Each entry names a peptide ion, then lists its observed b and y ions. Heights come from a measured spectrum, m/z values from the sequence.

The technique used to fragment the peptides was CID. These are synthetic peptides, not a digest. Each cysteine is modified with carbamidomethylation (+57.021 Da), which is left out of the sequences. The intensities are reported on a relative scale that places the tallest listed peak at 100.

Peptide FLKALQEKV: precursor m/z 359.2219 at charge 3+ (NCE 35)
123.594	1	y2++
230.650	1	b4++
246.181	2	y2
261.160	11	b2
344.205	2	y6++
351.221	1	b6++
375.224	10	y3
389.255	1	b3
408.253	100	y7++
460.292	2	b4
464.795	78	y8++
503.282	8	y4
573.376	4	b5
616.366	1	y5
687.404	4	y6
701.434	1	b6
815.499	1	y7
830.477	1	b7

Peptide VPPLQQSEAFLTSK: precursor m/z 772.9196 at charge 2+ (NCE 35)
234.145	1	y2
294.181	1	b3
335.193	2	y3
398.216	1	y7++
407.265	2	b4
441.732	1	y8++
448.277	2	y4
505.761	1	y9++
535.324	3	b5
569.791	1	y10++
595.345	2	y5
626.333	1	y11++
663.382	3	b6
666.382	5	y6
674.859	23	y12++
723.385	100	y13++
795.425	2	y7
879.457	2	b8
882.457	6	y8
950.494	2	b9
1010.515	8	y9
1097.563	3	b10
1138.574	7	y10
1210.647	3	b11
1251.658	2	y11
1311.694	1	b12
1348.711	39	y12
1398.726	1	b13
1445.763	1	y13

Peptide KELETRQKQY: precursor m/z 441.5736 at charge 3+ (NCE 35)
182.081	12	y1
258.145	9	b2
310.140	12	y2
371.229	3	b3
412.225	100	y6++
476.746	2	y7++
500.271	20	b4
507.291	29	b8++
566.293	4	y4
571.320	52	b9++
597.809	83	y9++
757.420	5	b6
885.479	7	b7

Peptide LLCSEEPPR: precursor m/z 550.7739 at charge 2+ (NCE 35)
175.119	11	y1
227.175	17	b2
272.172	10	y2
314.158	5	y5++
369.224	76	y3
387.206	36	b3
437.690	100	y7++
474.238	13	b4
494.232	19	y8++
498.267	43	y4
603.281	14	b5
627.310	17	y5
714.342	63	y6
732.323	42	b6
829.376	5	b7
874.372	75	y7
926.429	6	b8
987.456	8	y8

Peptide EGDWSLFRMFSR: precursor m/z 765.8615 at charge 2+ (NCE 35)
262.151	1	y2
302.098	1	b3
409.219	1	y3
422.218	1	y6++
478.760	1	y7++
488.178	1	b4
496.235	1	b8++
522.276	1	y8++
540.260	3	y4
561.755	1	b9++
575.210	1	b5
615.316	100	y9++
635.290	1	b10++
672.830	2	y10++
688.294	1	b6
696.361	1	y5
701.340	22	y11++
835.362	1	b7
843.429	1	y6
956.513	1	y7
991.463	1	b8
1043.546	1	y8
1122.504	1	b9
1229.625	1	y9
1269.572	1	b10
1344.652	1	y10
1356.604	2	b11
1401.673	1	y11

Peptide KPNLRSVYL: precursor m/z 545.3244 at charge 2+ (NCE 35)
226.155	8	b2
227.145	1	b4++
295.165	21	y2
305.195	3	b5++
319.187	1	y5++
340.198	1	b3
348.711	2	b6++
375.729	4	y6++
394.234	1	y3
398.245	17	b7++
432.751	2	y7++
453.282	1	b4
479.777	87	b8++
481.266	55	y4
481.277	55	y8++
609.383	4	b5
637.367	8	y5
696.415	3	b6
750.451	14	y6
795.484	14	b7
864.494	29	y7
958.547	5	b8
961.547	100	y8

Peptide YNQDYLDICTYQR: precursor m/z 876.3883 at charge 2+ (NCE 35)
278.114	3	b2
303.178	5	y2
406.172	4	b3
466.241	13	y3
478.219	1	y7++
521.199	10	b4
567.289	25	y4
616.292	1	y9++
684.262	14	b5
727.319	100	y5
737.835	20	y11++
794.857	4	y12++
797.346	20	b6
840.403	39	y6
912.373	15	b7
955.430	78	y7
1025.457	35	b8
1068.514	55	y8
1185.488	10	b9
1231.578	25	y9
1286.536	6	b10
1346.604	22	y10
1449.599	5	b11
1474.663	5	y11
1577.658	4	b12
1588.706	1	y12

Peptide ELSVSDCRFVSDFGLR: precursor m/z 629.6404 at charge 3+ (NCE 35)
243.134	3	b2
246.650	1	y4++
288.203	1	y2
304.164	1	y5++
330.166	1	b3
345.224	5	y3
347.680	4	y6++
397.214	2	y7++
429.234	2	b4
470.748	1	y8++
474.216	1	b8++
492.293	10	y4
516.266	3	b5
547.750	2	b9++
548.799	14	y9++
607.320	11	y5
631.293	1	b6
640.801	1	b11++
686.327	17	y11++
694.352	51	y6
698.314	3	b12++
729.843	100	y12++
771.848	1	b13++
779.378	9	y13++
791.324	1	b7
793.420	6	y7
800.359	1	b14++
822.894	37	y14++
940.489	2	y8
947.425	1	b8
1094.494	1	b9
1096.590	1	y9
1280.594	1	b11

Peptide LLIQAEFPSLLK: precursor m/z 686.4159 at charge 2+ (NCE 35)
227.175	19	b2
260.197	4	y2
340.259	12	b3
352.721	1	y6++
373.281	2	y3
417.242	1	y7++
460.313	4	y4
468.318	11	b4
516.790	7	y9++
539.355	22	b5
557.366	57	y5
629.874	2	y11++
668.398	22	b6
704.434	51	y6
815.466	24	b7
833.477	69	y7
904.514	100	y8
912.519	2	b8
999.551	2	b9
1032.572	62	y9
1112.635	7	b10
1145.656	24	y10
1225.719	10	b11
1258.741	1	y11

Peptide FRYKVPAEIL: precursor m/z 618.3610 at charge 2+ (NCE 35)
245.186	2	y2
304.177	2	b2
347.705	1	b5++
374.229	1	y3
396.232	1	b6++
431.750	2	b7++
445.266	1	y4
466.776	1	y8++
467.240	1	b3
496.272	28	b8++
542.318	19	y5
552.814	100	b9++
595.335	10	b4
641.387	2	y6
694.404	31	b5
769.482	1	y7
791.456	1	b6
862.493	5	b7
932.545	2	y8
991.536	8	b8
1088.646	1	y9
1104.620	1	b9